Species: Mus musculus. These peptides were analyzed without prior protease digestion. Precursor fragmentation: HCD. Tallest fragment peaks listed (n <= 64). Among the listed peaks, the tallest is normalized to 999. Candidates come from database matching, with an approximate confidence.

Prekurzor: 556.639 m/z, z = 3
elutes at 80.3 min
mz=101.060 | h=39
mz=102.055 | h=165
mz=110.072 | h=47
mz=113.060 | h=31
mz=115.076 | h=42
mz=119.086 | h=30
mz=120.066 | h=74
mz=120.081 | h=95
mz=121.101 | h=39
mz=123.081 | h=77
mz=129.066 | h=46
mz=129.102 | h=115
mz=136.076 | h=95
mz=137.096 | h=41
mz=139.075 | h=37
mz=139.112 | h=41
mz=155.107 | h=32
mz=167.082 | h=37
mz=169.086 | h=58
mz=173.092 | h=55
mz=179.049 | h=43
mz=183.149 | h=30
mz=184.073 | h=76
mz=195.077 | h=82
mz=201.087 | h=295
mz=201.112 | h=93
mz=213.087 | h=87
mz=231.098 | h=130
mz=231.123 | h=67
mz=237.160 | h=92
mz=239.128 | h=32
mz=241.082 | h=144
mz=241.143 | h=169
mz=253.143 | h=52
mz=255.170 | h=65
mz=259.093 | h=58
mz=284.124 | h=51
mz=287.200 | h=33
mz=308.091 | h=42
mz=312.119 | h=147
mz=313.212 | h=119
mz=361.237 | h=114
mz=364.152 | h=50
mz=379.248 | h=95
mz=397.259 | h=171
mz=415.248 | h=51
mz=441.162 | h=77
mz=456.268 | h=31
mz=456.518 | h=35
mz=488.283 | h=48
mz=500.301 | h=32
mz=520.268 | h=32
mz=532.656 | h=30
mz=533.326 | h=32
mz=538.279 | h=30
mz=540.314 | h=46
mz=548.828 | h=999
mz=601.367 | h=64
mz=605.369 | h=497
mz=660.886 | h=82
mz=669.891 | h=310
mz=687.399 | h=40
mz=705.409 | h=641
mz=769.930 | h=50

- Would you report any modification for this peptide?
  No modification to report.

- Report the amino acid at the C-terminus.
  A (alanine).

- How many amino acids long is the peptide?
  Residues: 14.

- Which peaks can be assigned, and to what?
  488.283 (y4), 601.367 (y5), 500.301 (y8^2+), 548.828 (y9^2+), 605.369 (y10^2+), 669.891 (y11^2+), 705.409 (y12^2+), 769.930 (y13^2+), 259.093 (b2), 540.314 (y9-NH3^2+), 660.886 (y11-H2O^2+), 241.082 (b2-H2O), 312.119 (b3-H2O), 441.162 (b4-H2O), 102.055 (a1), 231.098 (a2), 173.092 (internal-EA-CO), 201.087 (internal-EA)

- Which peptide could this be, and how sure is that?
  EEAEIPRELIERLA, probability 99%

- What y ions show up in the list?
  y4, y5, y8, y9, y10, y11, y12 and y13.

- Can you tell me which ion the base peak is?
  mz=548.828; ion=y9^2+; description=the last 9 residues (PRELIERLA), charge 2+

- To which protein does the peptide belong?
  Platelet-derived growth factor subunit A (Pdgfa, P20033), residues 21 to 34.

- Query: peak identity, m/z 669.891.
  The peak at m/z 669.891 is assigned to y11^2+, which represents the last 11 residues (EIPRELIERLA), charge 2+.